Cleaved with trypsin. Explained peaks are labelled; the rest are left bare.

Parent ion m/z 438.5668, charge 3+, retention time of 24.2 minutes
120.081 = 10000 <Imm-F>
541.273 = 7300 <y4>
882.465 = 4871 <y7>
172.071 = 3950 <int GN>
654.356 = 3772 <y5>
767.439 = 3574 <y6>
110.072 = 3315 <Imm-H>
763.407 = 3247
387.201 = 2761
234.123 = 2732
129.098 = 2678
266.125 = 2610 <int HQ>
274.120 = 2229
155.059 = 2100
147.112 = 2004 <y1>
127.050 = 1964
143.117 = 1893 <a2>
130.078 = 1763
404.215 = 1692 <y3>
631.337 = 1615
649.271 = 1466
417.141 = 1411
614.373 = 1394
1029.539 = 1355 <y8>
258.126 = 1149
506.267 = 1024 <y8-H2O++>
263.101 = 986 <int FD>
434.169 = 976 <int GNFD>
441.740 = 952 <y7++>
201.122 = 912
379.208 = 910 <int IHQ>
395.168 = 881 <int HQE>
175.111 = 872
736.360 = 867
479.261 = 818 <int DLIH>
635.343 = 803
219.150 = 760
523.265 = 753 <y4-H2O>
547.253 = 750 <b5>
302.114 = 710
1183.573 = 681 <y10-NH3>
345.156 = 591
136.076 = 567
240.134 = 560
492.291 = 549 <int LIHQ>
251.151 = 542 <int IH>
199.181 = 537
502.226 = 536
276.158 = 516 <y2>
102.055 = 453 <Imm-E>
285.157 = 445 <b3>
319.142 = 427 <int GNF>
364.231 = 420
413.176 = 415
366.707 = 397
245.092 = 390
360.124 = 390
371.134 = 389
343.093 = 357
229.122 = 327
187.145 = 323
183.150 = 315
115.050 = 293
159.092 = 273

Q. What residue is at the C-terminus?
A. Lysine (K).

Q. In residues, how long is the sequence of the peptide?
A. It contains 11 residues.

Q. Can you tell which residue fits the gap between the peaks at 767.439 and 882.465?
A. gap=115.026; residue=aspartate (D); residue mass=115.027

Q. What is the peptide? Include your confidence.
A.
- LGNFDLIHQEK (very strong, 99%)

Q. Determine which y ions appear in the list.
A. y1, y2, y3, y4, y5, y6, y7 and y8.

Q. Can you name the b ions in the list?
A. b3 and b5.